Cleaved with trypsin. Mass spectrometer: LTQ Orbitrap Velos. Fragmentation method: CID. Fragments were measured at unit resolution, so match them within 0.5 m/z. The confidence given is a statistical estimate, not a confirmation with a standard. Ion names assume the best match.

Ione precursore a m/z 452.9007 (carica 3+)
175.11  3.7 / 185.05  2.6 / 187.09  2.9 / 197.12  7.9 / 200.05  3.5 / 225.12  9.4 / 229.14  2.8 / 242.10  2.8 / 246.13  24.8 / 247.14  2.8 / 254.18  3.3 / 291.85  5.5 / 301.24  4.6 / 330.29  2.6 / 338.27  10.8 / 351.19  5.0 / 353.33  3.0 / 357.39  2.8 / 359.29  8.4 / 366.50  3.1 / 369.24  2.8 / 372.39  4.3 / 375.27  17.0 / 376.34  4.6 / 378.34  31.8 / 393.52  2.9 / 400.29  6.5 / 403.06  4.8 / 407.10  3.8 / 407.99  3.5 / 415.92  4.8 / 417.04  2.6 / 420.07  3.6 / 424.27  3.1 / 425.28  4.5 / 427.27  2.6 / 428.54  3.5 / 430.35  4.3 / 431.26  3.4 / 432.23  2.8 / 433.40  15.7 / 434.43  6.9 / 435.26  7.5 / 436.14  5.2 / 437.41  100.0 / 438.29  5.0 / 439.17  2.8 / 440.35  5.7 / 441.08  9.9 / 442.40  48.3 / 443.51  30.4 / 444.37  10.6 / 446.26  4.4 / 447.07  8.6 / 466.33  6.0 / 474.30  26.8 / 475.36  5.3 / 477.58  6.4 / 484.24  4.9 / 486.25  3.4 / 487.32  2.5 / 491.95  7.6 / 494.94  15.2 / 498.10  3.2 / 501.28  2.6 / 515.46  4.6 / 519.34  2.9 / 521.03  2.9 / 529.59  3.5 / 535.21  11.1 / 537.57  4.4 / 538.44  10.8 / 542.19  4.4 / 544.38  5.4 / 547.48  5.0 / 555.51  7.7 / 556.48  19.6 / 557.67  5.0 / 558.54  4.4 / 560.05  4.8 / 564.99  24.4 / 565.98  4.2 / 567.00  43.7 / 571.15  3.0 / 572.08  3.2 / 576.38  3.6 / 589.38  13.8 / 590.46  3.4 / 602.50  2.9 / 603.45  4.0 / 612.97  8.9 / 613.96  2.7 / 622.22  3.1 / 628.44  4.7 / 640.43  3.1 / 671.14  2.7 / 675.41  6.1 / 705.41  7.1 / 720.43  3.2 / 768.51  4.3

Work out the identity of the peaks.
437.41 y7^2+, 442.40 b8^2+, 567.00 y10^2+, 378.34 y10^3+, 474.30 y4, 246.13 y2, 556.48 b10^2+, 375.27 y3, 433.40 b8-H2O^2+, 494.94 y8^2+, 589.38 y5, 538.44 y9^2+, 225.12 b2, 447.07 prec-H2O^3+, 359.29 y6^2+ or y9^3+, 475.36 y4 13C, 484.24 b5, 376.34 y3 13C, 768.51 b7, 175.11 y1, 590.46 y5 13C, 369.24 b4

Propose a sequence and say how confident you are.
(-17.03)-QLGSDRKDVEAR [0.99]

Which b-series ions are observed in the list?
b2, b4, b5, b7, b8 and b10.

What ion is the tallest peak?
At m/z 437.41: y7^2+, corresponding to the last 7 residues (RKDVEAR), charge 2+.

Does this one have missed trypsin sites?
2 altogether: after R6 and K7.